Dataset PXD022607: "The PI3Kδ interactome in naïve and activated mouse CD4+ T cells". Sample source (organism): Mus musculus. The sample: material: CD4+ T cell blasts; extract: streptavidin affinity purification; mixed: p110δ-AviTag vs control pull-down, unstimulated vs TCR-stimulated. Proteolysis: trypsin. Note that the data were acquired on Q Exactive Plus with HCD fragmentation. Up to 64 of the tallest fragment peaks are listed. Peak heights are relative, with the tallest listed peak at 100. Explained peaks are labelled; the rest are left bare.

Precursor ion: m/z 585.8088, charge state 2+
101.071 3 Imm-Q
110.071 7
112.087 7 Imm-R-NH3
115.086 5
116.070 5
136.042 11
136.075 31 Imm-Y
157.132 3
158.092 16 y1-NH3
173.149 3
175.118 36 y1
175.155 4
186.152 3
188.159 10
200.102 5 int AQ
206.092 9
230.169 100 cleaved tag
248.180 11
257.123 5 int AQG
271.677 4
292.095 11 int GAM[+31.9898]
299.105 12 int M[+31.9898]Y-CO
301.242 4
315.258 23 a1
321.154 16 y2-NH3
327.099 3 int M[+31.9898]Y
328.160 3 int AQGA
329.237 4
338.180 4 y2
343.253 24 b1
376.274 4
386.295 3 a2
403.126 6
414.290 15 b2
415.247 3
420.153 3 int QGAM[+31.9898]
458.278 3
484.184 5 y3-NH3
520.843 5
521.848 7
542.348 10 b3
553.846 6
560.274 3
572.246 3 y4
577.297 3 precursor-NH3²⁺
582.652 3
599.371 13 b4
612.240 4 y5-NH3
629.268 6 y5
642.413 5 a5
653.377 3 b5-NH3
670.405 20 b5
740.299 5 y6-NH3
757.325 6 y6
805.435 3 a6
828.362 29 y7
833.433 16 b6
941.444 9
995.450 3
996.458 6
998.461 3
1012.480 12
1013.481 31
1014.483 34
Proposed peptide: [+229.1629]-IAQGAM[+31.9898]YR
How sure: 90%
Chemical formula: C47[13C]4H84N13[15N]O15S
Monoisotopic mass: 1169.6066 Da
Explained intensity: 67%